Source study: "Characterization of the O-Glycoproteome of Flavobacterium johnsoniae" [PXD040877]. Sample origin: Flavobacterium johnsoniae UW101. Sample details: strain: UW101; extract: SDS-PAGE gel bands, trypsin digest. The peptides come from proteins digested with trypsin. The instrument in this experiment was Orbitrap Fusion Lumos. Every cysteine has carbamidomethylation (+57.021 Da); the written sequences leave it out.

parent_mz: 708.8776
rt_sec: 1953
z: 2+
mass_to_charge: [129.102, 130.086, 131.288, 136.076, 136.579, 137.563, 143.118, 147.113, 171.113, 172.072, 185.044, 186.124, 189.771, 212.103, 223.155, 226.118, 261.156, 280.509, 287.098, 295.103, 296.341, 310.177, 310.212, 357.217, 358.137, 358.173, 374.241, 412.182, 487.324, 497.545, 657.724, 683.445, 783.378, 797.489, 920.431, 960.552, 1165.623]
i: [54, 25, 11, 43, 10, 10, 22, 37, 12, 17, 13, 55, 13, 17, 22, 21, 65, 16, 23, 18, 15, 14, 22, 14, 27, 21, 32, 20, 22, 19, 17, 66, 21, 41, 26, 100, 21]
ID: ADGNVYNPVLLNK [very high, 99%]
Mods: none | Matched intensity: 60% | Backbone bonds with an ion: 8 of 12 | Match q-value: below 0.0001 | From protein: OmpA/MotB domain protein (Fjoh_3950, A5FCV5) | Position in protein: 203-215 | Organism: Flavobacterium johnsoniae | Residues whose order the peaks leave open: A1-N4, P8-V9
Peak annotations:
- 147.113: y1
- 261.156: y2
- 374.241: y3
- 487.324: y4
- 683.445: y6
- 797.489: y7
- 960.552: y8
- 358.137: b4
- 129.102: y1-H2O
- 130.086: y1-NH3
- 357.217: y3-NH3
- 172.072: int(GN)
- 212.103: int(NP)
- 287.098: int(DGN)
- 310.212: int(PVL)
- 136.076: imm(Y)